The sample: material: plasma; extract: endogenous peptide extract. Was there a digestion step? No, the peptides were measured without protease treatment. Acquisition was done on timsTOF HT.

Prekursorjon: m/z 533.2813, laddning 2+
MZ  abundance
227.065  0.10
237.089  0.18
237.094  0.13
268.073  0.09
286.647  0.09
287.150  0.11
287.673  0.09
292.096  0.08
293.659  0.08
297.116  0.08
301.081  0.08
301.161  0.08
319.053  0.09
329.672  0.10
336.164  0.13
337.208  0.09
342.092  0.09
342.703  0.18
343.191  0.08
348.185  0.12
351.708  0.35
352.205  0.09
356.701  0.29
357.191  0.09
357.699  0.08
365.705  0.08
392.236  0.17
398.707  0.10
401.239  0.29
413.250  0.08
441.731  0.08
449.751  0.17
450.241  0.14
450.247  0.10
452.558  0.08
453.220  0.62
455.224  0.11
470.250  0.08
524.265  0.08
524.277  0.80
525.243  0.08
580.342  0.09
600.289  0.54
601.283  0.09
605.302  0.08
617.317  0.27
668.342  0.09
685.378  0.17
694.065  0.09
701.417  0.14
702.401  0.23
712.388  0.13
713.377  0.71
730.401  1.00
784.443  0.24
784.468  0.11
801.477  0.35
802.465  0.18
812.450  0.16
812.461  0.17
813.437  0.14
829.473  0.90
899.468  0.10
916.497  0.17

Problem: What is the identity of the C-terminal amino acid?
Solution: Methionine (M).

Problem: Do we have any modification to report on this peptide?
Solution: None.

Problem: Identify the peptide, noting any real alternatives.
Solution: QGQRFLVSM
Probability: 0.99

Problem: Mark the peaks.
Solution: 730.401: b6, 829.473: b7, 524.277: parent-H2O++, 713.377: b6-NH3, 453.220: b4-NH3, 600.289: b5-NH3, 801.477: a7, 356.701: b6-H2O++, 617.317: b5, 237.089: y2, 916.497: b8, 449.751: b8-H2O++, 812.450: b7-NH3, 450.241: b8-NH3++, 712.388: b6-H2O, 336.164: y3, 899.468: b8-NH3, 357.191: b6-NH3++, 365.705: b6++, 297.116: b3-NH3, 470.250: b4